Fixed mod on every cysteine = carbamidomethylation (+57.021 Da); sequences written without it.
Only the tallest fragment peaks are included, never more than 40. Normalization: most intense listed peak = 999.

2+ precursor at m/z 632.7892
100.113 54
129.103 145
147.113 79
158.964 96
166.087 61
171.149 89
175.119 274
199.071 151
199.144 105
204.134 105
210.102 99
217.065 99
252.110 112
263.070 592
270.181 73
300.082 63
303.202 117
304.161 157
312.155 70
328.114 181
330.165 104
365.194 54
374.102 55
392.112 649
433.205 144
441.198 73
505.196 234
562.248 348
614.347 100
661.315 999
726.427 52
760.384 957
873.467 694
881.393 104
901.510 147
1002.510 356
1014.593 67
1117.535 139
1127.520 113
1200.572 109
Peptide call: (ac)-M(ox)LGELTEEER
P(correct): 90%
Runners-up: n/a
Mods: acetylation on the N-terminus and oxidation on M1; Monoisotopic mass: 1263.5653 Da; Error: -1.1 ppm; Cleavages seen: 4 of 9; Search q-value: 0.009; Taxon: Candidatus Nitrosocaldus; Precursor neutral mass: 1263.564 Da; Stretches of unproven order: M1-T6
Peak assignments: 175.119 is y1, 304.161 is y2, 433.205 is y3, 562.248 is y4

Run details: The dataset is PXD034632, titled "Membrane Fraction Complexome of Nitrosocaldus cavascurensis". In terms of species, the sample is from Candidatus Nitrosocaldus cavascurensis. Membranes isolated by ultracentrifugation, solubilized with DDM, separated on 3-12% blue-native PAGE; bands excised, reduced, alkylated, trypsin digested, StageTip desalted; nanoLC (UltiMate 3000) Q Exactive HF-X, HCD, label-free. Recorded for this sample: material: cell membrane fraction; medium: freshwater medium with 1 mM ammonium chloride and 1 mM pyruvate; setting: bioreactor batch culture at 68 °C, pH 7.0; extract: n-dodecyl-beta-D-maltoside solubilized membrane proteins, blue-native PAGE gel bands. The digesting enzyme was trypsin. Processing: isotope clusters collapsed and converted to charge 1; other peaks left as measured.